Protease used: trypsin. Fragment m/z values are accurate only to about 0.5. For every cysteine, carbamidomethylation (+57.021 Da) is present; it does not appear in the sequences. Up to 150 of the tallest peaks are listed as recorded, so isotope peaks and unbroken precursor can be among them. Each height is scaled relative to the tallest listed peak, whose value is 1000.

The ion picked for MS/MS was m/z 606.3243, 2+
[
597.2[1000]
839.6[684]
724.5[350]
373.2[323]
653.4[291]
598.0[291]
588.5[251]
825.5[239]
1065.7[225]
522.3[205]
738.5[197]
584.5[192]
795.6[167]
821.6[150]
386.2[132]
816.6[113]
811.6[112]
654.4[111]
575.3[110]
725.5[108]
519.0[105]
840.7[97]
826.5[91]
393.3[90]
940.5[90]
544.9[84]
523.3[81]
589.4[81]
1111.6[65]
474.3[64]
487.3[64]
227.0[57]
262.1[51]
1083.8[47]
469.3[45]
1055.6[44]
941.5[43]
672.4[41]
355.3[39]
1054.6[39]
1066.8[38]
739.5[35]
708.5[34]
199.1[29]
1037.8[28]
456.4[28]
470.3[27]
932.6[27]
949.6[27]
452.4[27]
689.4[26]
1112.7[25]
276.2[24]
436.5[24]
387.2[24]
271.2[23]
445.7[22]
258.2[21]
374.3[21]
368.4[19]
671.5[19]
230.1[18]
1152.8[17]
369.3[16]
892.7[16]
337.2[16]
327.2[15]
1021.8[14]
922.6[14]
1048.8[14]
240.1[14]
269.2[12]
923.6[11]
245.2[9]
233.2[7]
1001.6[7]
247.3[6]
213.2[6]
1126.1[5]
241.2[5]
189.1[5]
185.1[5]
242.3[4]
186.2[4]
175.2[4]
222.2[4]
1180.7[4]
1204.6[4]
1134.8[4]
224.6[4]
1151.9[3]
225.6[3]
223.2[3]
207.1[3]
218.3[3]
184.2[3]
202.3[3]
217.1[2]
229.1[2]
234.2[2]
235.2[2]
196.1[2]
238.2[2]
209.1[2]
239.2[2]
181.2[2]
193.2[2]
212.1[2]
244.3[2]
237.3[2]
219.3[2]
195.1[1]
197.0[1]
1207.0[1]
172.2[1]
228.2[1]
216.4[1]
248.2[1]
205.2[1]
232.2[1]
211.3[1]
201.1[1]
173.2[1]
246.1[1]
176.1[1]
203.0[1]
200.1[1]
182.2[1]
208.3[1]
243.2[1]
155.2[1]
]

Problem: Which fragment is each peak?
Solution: {"276.2": "y(2)+", "373.2": "y(3)+", "474.3": "y(4)+", "708.5": "y(6)+", "821.6": "y(7)+", "1055.6": "y(9)+", "575.3": "b(5)+", "738.5": "b(6)+", "839.6": "b(7)+", "1065.7": "b(9)+", "258.2": "y(2)-H2O+", "355.3": "y(3)-H2O+", "456.4": "y(4)-H2O+", "487.3": "b(4)-NH3+", "811.6": "a(7)+", "597.2": "parent-H2O++", "739.5": "b(6)+ 13C", "840.7": "b(7)+ 13C", "1066.8": "b(9)+ 13C"}

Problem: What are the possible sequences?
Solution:
* RYALAYTPEK	confident

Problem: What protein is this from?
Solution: Coenzyme A disulfide reductase (cdr, A6QFI1), residues 57 to 66.

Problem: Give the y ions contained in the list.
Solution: y2, y3, y4, y6, y7 and y9.

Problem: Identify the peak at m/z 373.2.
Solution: m/z 373.2 = y(3)+; the last 3 residues (PEK), charge 1+.

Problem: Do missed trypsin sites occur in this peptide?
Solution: 1, C-terminal to R1.